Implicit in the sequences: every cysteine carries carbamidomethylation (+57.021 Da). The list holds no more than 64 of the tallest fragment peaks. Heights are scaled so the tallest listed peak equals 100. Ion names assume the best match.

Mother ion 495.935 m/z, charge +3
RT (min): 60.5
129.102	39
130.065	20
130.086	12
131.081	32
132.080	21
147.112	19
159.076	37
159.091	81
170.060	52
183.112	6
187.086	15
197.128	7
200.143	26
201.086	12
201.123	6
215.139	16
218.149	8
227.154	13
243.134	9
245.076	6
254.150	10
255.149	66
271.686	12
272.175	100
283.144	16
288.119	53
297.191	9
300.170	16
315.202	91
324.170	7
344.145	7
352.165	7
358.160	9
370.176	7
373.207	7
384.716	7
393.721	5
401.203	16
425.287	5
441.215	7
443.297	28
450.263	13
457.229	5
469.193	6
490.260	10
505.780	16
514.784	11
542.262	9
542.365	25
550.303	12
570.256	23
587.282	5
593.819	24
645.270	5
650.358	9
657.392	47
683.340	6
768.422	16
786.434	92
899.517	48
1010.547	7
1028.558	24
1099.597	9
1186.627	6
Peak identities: {"147.112": "y1", "218.149": "y2", "315.202": "y3", "443.297": "y4", "542.365": "y5", "271.686": "y5++", "657.392": "y6", "786.434": "y7", "393.721": "y7++", "899.517": "y8", "450.263": "y8++", "1028.558": "y9", "514.784": "y9++", "1099.597": "y10", "550.303": "y10++", "1186.627": "y11", "593.819": "y11++", "650.358": "y12++", "300.170": "b2", "587.282": "b5", "129.102": "y1-H2O", "130.086": "y1-NH3", "201.123": "y2-NH3", "297.191": "y3-H2O", "425.287": "y4-H2O", "768.422": "y7-H2O", "384.716": "y7-H2O++", "1010.547": "y9-H2O", "505.780": "y9-H2O++", "272.175": "a2", "490.260": "precursor-NH3+++", "131.081": "int(SA-CO)", "159.076": "int(SA)", "201.086": "int(AE)", "215.139": "int(EI-CO)", "243.134": "int(EI)", "245.076": "int(ED)", "288.119": "int(SAE)", "344.145": "int(EDV)", "358.160": "int(IED)", "401.203": "int(LSAE)", "457.229": "int(IEDV)", "159.091": "imm(W)"}
Interpretation: WLSAEIEDVKPAK
Probability correct: 99%
Mods: none
Theoretical neutral mass: 1484.7875 Da
Cleavages seen: 12 of 12
Source protein: NADH dehydrogenase [ubiquinone] 1 alpha subcomplex subunit 9, mitochondrial (NDUFA9, Q16795)
Protein positions: 361-373
Residues the ladder does not order: none

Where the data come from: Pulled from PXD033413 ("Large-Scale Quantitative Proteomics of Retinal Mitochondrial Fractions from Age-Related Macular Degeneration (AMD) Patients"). The sample was taken from Homo sapiens. Recorded for this sample: material: retinal pigment epithelium, organelle-enriched fraction; clinical group: early AMD (Minnesota Grading System stage 2). The digesting enzyme was trypsin. Source instrument: Orbitrap Fusion Lumos.